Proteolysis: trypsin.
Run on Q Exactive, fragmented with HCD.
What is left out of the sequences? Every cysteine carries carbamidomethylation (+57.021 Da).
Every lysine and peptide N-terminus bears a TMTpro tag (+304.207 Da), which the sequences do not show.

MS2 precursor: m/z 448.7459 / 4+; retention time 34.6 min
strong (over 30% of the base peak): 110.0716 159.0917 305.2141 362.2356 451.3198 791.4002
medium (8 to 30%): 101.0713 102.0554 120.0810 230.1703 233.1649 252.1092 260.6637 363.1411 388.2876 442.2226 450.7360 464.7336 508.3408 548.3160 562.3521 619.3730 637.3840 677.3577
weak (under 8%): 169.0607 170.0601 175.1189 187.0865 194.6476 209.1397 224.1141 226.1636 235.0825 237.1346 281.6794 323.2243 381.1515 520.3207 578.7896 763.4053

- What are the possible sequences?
  GWENHVEGQK 0.99

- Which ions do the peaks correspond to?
  101.0713 imm Q; 102.0554 imm E; 110.0716 imm H; 159.0917 imm W; 209.1397 HV-CO internal; 224.1141 NH-CO internal; 226.1636 y1++; 237.1346 HV internal; 252.1092 NH internal; 281.6794 y2-NH3++; 305.2141 cleaved tag; 362.2356 b1; 363.1411 ENH-H2O internal; 381.1515 ENH internal; 451.3198 y1; 464.7336 b5++; 520.3207 a2; 548.3160 b2; 562.3521 y2-NH3; 578.7896 b7++; 619.3730 y3-NH3; 677.3577 b3; 763.4053 a4; 791.4002 b4